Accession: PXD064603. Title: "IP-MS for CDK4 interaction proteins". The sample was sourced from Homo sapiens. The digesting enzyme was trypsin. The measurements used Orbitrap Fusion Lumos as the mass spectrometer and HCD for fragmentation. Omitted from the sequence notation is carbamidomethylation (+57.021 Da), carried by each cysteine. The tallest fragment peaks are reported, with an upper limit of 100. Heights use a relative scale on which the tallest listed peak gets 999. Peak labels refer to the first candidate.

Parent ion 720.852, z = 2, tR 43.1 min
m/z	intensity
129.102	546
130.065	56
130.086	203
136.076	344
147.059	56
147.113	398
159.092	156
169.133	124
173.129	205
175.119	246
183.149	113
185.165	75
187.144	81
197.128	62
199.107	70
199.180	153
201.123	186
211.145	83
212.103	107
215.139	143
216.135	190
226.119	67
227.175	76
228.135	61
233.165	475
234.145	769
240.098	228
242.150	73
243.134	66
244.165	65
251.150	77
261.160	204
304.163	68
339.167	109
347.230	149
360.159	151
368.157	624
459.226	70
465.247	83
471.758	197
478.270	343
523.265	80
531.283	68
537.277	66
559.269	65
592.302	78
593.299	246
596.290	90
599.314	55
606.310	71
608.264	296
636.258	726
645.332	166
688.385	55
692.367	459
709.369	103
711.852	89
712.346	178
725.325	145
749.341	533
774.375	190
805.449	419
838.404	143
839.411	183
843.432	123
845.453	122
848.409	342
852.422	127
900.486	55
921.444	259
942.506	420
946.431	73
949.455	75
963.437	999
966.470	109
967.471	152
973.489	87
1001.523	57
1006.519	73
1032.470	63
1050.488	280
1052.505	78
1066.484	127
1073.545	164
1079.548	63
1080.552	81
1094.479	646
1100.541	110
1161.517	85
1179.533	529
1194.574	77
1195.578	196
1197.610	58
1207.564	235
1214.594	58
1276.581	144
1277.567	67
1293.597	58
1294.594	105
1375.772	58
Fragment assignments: 147.11 (y1); 234.15 (y2); 347.23 (y3); 478.27 (y4); 593.30 (y5); 692.37 (y6); 805.45 (y7); 942.51 (y8); 471.76 (y8++); 1073.55 (y9); 537.28 (y9++); 240.10 (b2); 368.16 (b3); 636.26 (b5); 749.34 (b6); 848.41 (b7); 963.44 (b8); 1094.48 (b9); 1207.56 (b10); 1294.59 (b11); 129.10 (y1-H2O); 130.09 (y1-NH3); 216.14 (y2-H2O); 592.30 (y10-H2O++); 1276.58 (b11-H2O); 1277.57 (b11-NH3); 212.10 (a2); 608.26 (a5); 1066.48 (a9); 711.85 (precursor-H2O++); 712.35 (precursor-NH3++); 173.13 (int(LS-CO)); 201.12 (int(LS)); 251.15 (int(HI)); 360.16 (int(DML)); 459.23 (int(IVDM)); 465.25 (int(HIVD))
Match: [Gln->pyro-Glu]-QQQMHIVDMLSK (0.99)
Formula: C61H101N17O19S2; Share of listed intensity explained: 59%; Backbone bonds with an ion: 10 of 11; Species: Homo sapiens; Residues the ladder does not order: Q1-Q2